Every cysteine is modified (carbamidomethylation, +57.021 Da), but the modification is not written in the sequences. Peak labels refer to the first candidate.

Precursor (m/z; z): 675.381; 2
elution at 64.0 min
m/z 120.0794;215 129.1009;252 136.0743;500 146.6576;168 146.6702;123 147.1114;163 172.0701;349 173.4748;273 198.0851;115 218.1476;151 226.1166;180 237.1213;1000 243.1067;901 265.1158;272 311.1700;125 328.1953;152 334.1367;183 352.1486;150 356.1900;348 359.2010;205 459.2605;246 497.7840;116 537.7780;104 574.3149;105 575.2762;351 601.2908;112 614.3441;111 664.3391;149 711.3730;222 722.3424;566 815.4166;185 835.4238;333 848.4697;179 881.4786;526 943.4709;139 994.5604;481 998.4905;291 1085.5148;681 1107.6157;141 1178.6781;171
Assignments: 147.11 (y1 +K), 218.15 (y2 +A), 574.31 (y5 +NEI), 711.37 (y6 +H), 881.48 (y8 +GI), 994.56 (y9 +L), 497.78 (y9^2), 1178.68 (y11 +AI), 172.07 (b1 +(carb)-Q), 243.11 (b2 +A), 356.19 (b3 +I), 129.10 (y1-18), 328.20 (a3)
Best candidate: (carb)-QAILGIHNEIAK
Certainty: fairly confident, 90%
Alternatives: none close
Elemental formula: C59H100N18O18; Intensity explained: 36%; Bonds covered: 8 of 11; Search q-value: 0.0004; Protein match: Alpha-actinin-1 (H4Q32_009431, A0ABQ8M520); Taxon: Labeo rohita; Precursor neutral mass: 1348.747 Da; Residues the ladder does not order: G5-I6, N8-I10

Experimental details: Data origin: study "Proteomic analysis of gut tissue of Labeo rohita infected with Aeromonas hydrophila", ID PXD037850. The sample was prepared from Labeo rohita. Experimental condition: material: intestine tissue; treatment: vehicle (PBS injection); time: 48 hours post infection. Digestion of the proteins employed trypsin. The peptide ions were fragmented by HCD; the mass spectrometer was Orbitrap Fusion.